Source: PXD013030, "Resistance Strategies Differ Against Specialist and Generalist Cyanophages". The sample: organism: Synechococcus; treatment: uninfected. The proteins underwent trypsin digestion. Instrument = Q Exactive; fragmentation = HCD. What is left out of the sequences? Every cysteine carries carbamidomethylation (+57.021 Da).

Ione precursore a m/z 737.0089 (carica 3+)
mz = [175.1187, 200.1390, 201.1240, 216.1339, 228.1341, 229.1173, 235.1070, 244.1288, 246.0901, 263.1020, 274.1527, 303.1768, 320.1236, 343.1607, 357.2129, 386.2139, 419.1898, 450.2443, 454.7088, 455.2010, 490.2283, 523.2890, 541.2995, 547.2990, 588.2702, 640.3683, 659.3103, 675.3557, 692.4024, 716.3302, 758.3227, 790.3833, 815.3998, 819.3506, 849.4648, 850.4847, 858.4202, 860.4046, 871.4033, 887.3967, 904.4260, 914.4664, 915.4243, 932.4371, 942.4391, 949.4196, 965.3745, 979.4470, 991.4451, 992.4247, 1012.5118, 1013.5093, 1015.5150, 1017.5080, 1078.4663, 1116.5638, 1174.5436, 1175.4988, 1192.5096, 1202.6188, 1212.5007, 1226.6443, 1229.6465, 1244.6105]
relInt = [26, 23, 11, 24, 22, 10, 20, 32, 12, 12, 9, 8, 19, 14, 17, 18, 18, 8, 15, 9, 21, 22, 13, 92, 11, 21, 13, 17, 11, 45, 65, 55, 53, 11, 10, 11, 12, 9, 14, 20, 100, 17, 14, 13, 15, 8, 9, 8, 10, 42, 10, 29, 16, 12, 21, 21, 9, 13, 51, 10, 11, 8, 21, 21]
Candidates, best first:
1. GGLDFTKDDENINS(+27.99)QPFQR (90%)
Precursor mass error: -1.6 ppm
Bond coverage: 13 of 18
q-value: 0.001
Residues the ladder does not order: G1-L3, T6-D9
Ion assignments: 175.1187 y1 | 200.1390 a3 | 201.1240 internal LD-CO | 216.1339 internal KD-CO | 228.1341 b3 | 229.1173 internal LD | 235.1070 internal DF-CO | 244.1288 internal KD | 263.1020 internal DF | 274.1527 y4^2+ | 303.1768 y2 | 343.1607 b4 | 450.2443 y3 | 490.2283 b5 | 547.2990 y4 | 675.3557 y5 | 790.3833 y6 | 860.4046 y14^2+ | 887.3967 y7-NH3 | 904.4260 y7 | 949.4196 b9 | 991.4451 y16^2+ | 1017.5080 y8 | 1078.4663 b10 | 1192.5096 b11